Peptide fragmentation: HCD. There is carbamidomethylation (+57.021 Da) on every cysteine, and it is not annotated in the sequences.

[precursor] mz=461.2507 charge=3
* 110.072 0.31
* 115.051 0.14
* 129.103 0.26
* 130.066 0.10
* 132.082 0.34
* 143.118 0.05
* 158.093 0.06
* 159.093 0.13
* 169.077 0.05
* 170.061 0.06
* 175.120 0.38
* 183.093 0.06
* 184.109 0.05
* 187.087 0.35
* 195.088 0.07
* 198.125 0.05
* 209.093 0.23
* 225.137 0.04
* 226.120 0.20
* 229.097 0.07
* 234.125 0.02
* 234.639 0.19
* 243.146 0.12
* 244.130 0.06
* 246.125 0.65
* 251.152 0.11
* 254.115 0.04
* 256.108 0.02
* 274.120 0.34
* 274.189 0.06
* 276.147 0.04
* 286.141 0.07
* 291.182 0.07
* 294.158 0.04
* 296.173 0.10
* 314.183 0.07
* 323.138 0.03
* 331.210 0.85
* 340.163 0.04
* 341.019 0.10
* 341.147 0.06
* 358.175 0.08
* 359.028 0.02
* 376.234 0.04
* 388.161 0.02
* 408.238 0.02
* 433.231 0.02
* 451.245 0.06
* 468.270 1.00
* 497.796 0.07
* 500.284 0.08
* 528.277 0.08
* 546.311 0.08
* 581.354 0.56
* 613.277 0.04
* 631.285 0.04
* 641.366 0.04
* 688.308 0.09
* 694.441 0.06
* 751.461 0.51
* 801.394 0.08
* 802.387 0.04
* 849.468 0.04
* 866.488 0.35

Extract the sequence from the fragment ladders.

The precursor sits at m/z 461.2507 with charge 3+, so the neutral mass is 1380.730 Da.

y fragments, read from the C-terminus, starting with one water and one proton (19.018):
y1 175.120: +156.102 = R
y2 274.189: +99.069 = V
y3 331.210: +57.021 = G
y4 468.270: +137.060 = H
y5 581.354: +113.084 = L/I
y6 694.441: +113.087 = L/I
y7 751.461: +57.020 = G
y8 866.488: +115.027 = D
What is left from the last y ion to MH+: 515.25 = a gap, not read here

b series | from N-terminus | start H+ (1.007):
b2 274.120: +273.113 = a gap that may be C(+57.02) + L/I, or S + W (this step gives no order)
b3 388.161: +114.041 = N
b5 631.285: +243.124 = a gap that may be D + K, or R + S (this step gives no order)
b6 688.308: +57.023 = G
b7 801.394: +113.086 = L/I

From b 388.161, y 866.488 and the neutral mass: 128.10 = K

Reading, N- to C-terminus: (273.113 Da)NKDGLLHGVR (unresolved stretches are given as masses). L stands for leucine or isoleucine, which have the same mass.

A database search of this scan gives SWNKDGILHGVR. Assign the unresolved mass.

The gap of 273.113 is SW, calculated 273.111.
Calculated mass 1380.726 Da; observed 1380.730 Da.

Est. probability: 0.99
Ion assignments: 110.07 (imm H), 158.09 (y1-NH3), 159.09 (imm W), 175.12 (y1), 195.09 (internal-HG), 234.64 (y4++), 243.15 (internal-NK), 244.13 (internal-KD), 246.13 (a2), 251.15 (internal-LH), 256.11 (b2-H2O), 274.12 (b2), 274.19 (y2), 286.14 (internal-DGI), 291.18 (y5++), 294.16 (internal-HGV), 314.18 (y3-NH3), 331.21 (y3), 358.18 (internal-NKD), 376.23 (y7++), 388.16 (b3), 451.25 (y4-NH3), 468.27 (y4), 497.80 (y9++), 581.35 (y5), 613.28 (b5-H2O), 631.29 (b5), 688.31 (b6), 694.44 (y6), 751.46 (y7), 801.39 (b7), 849.47 (y8-NH3), 866.49 (y8)